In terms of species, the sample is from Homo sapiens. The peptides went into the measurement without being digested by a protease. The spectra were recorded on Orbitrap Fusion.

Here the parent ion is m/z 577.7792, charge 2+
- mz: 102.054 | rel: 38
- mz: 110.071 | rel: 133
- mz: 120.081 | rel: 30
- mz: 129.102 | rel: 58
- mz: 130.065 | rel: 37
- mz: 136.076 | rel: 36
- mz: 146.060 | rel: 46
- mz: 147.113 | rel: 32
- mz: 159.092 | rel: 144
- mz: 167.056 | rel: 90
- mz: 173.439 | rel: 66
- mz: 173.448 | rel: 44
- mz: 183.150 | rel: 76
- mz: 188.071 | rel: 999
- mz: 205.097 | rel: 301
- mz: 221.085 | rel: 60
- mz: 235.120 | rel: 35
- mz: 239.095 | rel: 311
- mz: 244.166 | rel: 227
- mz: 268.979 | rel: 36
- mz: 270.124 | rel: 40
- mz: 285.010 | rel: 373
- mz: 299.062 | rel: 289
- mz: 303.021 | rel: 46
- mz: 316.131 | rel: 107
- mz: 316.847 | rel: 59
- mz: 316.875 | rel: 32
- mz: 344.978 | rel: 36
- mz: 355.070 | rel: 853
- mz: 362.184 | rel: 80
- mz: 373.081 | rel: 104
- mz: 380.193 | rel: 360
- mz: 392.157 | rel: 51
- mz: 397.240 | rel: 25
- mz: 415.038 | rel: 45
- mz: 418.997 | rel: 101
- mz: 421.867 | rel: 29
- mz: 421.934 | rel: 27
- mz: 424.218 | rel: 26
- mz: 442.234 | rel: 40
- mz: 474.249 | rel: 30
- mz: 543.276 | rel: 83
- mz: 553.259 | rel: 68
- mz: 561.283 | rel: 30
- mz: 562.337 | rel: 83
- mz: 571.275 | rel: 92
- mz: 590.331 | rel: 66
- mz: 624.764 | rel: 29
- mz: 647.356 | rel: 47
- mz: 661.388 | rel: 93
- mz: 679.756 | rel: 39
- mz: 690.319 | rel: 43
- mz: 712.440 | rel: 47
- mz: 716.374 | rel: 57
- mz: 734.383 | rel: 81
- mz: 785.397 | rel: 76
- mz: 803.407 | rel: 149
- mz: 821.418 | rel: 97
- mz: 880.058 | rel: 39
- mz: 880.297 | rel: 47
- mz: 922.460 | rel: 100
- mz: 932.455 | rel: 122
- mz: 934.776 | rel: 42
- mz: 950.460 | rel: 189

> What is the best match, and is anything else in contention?
1. LEHPIGSSEW - near certain, 99%

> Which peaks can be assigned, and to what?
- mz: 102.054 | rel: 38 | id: imm(E)
- mz: 110.071 | rel: 133 | id: imm(H)
- mz: 120.081 | rel: 30 | id: n/a
- mz: 129.102 | rel: 58 | id: n/a
- mz: 130.065 | rel: 37 | id: n/a
- mz: 136.076 | rel: 36 | id: n/a
- mz: 146.060 | rel: 46 | id: n/a
- mz: 147.113 | rel: 32 | id: n/a
- mz: 159.092 | rel: 144 | id: imm(W)
- mz: 167.056 | rel: 90 | id: n/a
- mz: 173.439 | rel: 66 | id: n/a
- mz: 173.448 | rel: 44 | id: n/a
- mz: 183.150 | rel: 76 | id: n/a
- mz: 188.071 | rel: 999 | id: n/a
- mz: 205.097 | rel: 301 | id: y1
- mz: 221.085 | rel: 60 | id: n/a
- mz: 235.120 | rel: 35 | id: n/a
- mz: 239.095 | rel: 311 | id: n/a
- mz: 244.166 | rel: 227 | id: n/a
- mz: 268.979 | rel: 36 | id: n/a
- mz: 270.124 | rel: 40 | id: n/a
- mz: 285.010 | rel: 373 | id: n/a
- mz: 299.062 | rel: 289 | id: n/a
- mz: 303.021 | rel: 46 | id: n/a
- mz: 316.131 | rel: 107 | id: y2-H2O
- mz: 316.847 | rel: 59 | id: n/a
- mz: 316.875 | rel: 32 | id: n/a
- mz: 344.978 | rel: 36 | id: n/a
- mz: 355.070 | rel: 853 | id: n/a
- mz: 362.184 | rel: 80 | id: b3-H2O
- mz: 373.081 | rel: 104 | id: n/a
- mz: 380.193 | rel: 360 | id: b3
- mz: 392.157 | rel: 51 | id: n/a
- mz: 397.240 | rel: 25 | id: n/a
- mz: 415.038 | rel: 45 | id: n/a
- mz: 418.997 | rel: 101 | id: n/a
- mz: 421.867 | rel: 29 | id: n/a
- mz: 421.934 | rel: 27 | id: n/a
- mz: 424.218 | rel: 26 | id: n/a
- mz: 442.234 | rel: 40 | id: int(PIGSS)
- mz: 474.249 | rel: 30 | id: n/a
- mz: 543.276 | rel: 83 | id: n/a
- mz: 553.259 | rel: 68 | id: n/a
- mz: 561.283 | rel: 30 | id: n/a
- mz: 562.337 | rel: 83 | id: a5
- mz: 571.275 | rel: 92 | id: int(PIGSSE)
- mz: 590.331 | rel: 66 | id: b5
- mz: 624.764 | rel: 29 | id: n/a
- mz: 647.356 | rel: 47 | id: b6
- mz: 661.388 | rel: 93 | id: n/a
- mz: 679.756 | rel: 39 | id: n/a
- mz: 690.319 | rel: 43 | id: n/a
- mz: 712.440 | rel: 47 | id: n/a
- mz: 716.374 | rel: 57 | id: b7-H2O
- mz: 734.383 | rel: 81 | id: b7
- mz: 785.397 | rel: 76 | id: n/a
- mz: 803.407 | rel: 149 | id: b8-H2O
- mz: 821.418 | rel: 97 | id: b8
- mz: 880.058 | rel: 39 | id: n/a
- mz: 880.297 | rel: 47 | id: n/a
- mz: 922.460 | rel: 100 | id: a9
- mz: 932.455 | rel: 122 | id: b9-H2O
- mz: 934.776 | rel: 42 | id: n/a
- mz: 950.460 | rel: 189 | id: b9